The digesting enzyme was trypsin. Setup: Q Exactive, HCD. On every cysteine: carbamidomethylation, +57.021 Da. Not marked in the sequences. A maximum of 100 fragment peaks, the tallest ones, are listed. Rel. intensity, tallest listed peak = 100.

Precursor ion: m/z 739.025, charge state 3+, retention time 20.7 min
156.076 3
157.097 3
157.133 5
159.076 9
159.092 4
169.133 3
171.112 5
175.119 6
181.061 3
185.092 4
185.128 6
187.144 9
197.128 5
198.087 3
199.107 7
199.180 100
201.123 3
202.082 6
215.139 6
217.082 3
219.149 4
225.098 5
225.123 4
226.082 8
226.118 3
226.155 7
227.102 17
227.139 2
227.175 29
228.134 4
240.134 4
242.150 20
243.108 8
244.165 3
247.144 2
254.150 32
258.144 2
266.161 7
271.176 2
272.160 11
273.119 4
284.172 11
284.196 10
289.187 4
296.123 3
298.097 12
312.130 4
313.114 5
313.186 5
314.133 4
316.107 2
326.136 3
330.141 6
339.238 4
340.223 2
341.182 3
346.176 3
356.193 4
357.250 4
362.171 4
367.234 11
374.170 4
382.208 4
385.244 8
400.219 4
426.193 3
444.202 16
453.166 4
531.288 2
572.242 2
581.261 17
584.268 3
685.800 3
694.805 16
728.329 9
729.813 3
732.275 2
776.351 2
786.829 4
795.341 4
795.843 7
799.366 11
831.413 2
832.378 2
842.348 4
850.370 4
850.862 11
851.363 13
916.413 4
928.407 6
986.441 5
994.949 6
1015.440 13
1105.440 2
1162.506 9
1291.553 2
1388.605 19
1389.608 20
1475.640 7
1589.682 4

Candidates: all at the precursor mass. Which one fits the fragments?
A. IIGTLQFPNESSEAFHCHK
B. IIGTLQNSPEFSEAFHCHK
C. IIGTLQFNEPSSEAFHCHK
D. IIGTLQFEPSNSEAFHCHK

Result: B, IIGTLQNSPEFSEAFHCHK.

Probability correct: 99%
Matched peaks: 284.172 is y2, 444.202 is y3, 581.261 is y4, 728.329 is y5, 799.366 is y6, 928.407 is y7, 1015.440 is y8, 1162.506 is y9, 1291.553 is y10, 1388.605 is y11, 694.805 is y11²⁺, 1475.640 is y12, 1589.682 is y13, 795.341 is y13²⁺, 994.949 is y17²⁺, 227.175 is b2, 284.196 is b3, 385.244 is b4, 266.161 is y2-H2O, 426.193 is y3-H2O, 685.800 is y11-H2O²⁺, 729.813 is y12-NH3²⁺, 786.829 is y13-NH3²⁺, 850.370 is y14-H2O²⁺, 850.862 is y14-NH3²⁺, 986.441 is y17-NH3²⁺, 367.234 is b4-H2O, 199.180 is a2, 357.250 is a4, 157.097 is int(SP-CO), 159.076 is int(GT), 171.112 is int(IG), 185.092 is int(SP), 187.144 is int(TL-CO), 197.128 is int(TL-H2O), 199.107 is int(PE-CO), 202.082 is int(NS), 215.139 is int(TL), 217.082 is int(SE), 227.102 is int(PE), 242.150 is int(LQ), 243.108 is int(QN), 254.150 is int(IGT-H2O), 272.160 is int(IGT), 296.123 is int(SPE-H2O), 298.097 is int(HC), 312.130 is int(QNS-H2O), 314.133 is int(SPE), 330.141 is int(QNS), 356.193 is int(LQN), 374.170 is int(PEF), 400.219 is int(GTLQ), 795.843 is y13²⁺ iso1, 851.363 is y14-NH3²⁺ iso1, 1389.608 is y11 iso1